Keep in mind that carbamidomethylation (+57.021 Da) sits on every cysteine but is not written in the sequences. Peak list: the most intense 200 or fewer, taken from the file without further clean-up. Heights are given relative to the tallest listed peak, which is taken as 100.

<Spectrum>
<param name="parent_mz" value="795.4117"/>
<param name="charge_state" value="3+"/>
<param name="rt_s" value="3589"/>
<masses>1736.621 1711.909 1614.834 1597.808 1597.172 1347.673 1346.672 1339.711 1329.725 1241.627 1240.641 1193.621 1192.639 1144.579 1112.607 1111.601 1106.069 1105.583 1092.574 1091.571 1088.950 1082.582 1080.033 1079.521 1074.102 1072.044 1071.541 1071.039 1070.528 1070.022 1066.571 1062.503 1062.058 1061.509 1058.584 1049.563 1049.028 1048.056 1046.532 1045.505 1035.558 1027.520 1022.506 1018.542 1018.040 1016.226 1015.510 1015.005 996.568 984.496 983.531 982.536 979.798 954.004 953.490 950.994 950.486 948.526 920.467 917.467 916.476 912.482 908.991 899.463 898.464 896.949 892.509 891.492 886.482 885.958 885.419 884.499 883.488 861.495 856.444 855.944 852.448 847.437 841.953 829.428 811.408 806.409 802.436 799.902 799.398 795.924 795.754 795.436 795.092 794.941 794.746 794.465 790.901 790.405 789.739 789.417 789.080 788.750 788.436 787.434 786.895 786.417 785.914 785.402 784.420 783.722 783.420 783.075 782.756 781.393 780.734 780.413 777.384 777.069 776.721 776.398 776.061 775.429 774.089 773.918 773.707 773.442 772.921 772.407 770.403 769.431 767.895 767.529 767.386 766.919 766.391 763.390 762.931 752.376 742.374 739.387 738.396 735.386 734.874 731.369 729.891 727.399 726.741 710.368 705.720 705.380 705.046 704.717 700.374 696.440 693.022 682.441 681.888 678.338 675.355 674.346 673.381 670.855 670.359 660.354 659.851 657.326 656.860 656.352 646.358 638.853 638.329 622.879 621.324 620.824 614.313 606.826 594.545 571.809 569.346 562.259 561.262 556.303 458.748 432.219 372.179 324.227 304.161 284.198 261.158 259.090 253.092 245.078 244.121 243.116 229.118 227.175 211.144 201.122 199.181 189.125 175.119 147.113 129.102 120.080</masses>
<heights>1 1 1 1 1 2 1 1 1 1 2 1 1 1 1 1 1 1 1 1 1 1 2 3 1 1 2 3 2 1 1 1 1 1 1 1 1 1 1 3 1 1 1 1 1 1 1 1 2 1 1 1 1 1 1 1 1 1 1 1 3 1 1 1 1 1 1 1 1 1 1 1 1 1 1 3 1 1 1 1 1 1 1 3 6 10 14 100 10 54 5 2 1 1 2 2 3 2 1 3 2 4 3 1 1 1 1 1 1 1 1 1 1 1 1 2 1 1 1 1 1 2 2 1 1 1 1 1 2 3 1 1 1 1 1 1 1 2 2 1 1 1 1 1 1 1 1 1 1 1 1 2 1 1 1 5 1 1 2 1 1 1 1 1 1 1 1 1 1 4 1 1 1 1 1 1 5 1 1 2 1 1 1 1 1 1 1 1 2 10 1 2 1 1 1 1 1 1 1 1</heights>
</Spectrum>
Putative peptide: LLEREELLDEVEELLEQER (prob. 0.99)
Precursor error: +0.6 ppm
Observed mass: 2383.213 Da
Order taken from the database: R4-E6
Ions assigned: 175.12 y1; 304.16 y2; 432.22 y3; 561.26 y4; 674.35 y5; 787.43 y6; 916.48 y7; 1045.51 y8; 1144.58 y9; 1614.83 y13; 1015.01 y16(2+); 1079.52 y17(2+); 227.18 b2; 770.40 b6; 883.49 b7; 996.57 b8; 1111.60 b9; 556.30 b9(2+); 1240.64 b10; 620.82 b10(2+); 1339.71 b11; 670.36 b11(2+); 734.87 b12(2+); 1597.81 b13; 799.40 b13(2+); 855.94 b14(2+); 912.48 b15(2+); 657.33 y5-NH3; 898.46 y7-H2O; 742.37 y12-H2O(2+); 1070.53 y17-H2O(2+); 790.41 b13-H2O(2+); 847.44 b14-NH3(2+); 199.18 a2; 789.74 precursor-NH3(3+); 201.12 int LD-CO; 229.12 int LD; 245.08 int DE; 372.18 int EEL; 621.32 b10(2+) iso1; 670.86 b11(2+) iso1; 675.36 y5 iso1; 788.44 y6 iso1; 790.90 b13-H2O(2+) iso1; 799.90 b13(2+) iso1; 856.44 b14(2+) iso1; 1015.51 y16(2+) iso1; 1071.04 y17-H2O(2+) iso1; 1071.54 y17-H2O(2+) iso2; 1072.04 y17-H2O(2+) iso3; 1112.61 b9 iso1

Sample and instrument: The sample: run type: standard. The experiment used HCD for fragmentation. Source: synthetic peptides.